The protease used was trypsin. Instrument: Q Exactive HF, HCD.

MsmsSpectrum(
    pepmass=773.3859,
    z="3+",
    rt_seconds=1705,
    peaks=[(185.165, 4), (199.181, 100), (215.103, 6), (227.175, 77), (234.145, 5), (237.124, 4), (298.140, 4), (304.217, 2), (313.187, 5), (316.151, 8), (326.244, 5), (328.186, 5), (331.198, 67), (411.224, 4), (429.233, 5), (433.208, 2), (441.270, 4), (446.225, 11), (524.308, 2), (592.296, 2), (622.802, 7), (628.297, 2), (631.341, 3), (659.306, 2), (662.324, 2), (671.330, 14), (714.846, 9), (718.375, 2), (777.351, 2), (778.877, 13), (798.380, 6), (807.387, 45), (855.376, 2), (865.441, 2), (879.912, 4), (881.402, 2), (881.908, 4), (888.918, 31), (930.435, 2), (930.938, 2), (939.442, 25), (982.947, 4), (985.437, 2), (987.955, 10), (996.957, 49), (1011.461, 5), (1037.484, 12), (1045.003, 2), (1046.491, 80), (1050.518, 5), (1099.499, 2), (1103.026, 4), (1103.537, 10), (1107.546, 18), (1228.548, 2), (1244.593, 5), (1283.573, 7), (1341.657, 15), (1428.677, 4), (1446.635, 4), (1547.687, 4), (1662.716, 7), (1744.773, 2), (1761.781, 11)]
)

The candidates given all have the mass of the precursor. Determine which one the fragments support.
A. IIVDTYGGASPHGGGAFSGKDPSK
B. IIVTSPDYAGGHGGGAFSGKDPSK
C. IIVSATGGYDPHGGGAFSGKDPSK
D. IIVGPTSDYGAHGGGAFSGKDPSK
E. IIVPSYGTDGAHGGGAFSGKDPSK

IIVDTYGGASPHGGGAFSGKDPSK (A).

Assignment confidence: 99%
Ions assigned: 199.18 [a2] | 215.10 [y4-NH3++] | 227.18 [b2] | 234.15 [y2] | 298.14 [VDT-H2O internal] | 313.19 [y3-H2O] | 316.15 [VDT internal] | 326.24 [b3] | 328.19 [IVD internal] | 331.20 [y3] | 429.23 [IVDT internal] | 441.27 [b4] | 446.23 [y4] | 524.31 [b5-H2O] | 622.80 [y13++] | 631.34 [y6] | 662.32 [y14-H2O++] | 671.33 [y14++] | 714.85 [y15++] | 718.38 [y7] | 778.88 [y17++] | 798.38 [y18-H2O++] | 807.39 [y18++] | 865.44 [y8] | 879.91 [y19-H2O++] | 888.92 [y19++] | 930.44 [y20-H2O++] | 930.94 [y20-H2O++ isotope] | 939.44 [y20++] | 987.96 [y21-H2O++] | 996.96 [y21++] | 1037.48 [y22-H2O++] | 1046.49 [y22++] | 1050.52 [y11] | 1103.03 [y23++] | 1103.54 [y23++ isotope] | 1107.55 [y12] | 1244.59 [y13] | 1341.66 [y14] | 1428.68 [y15]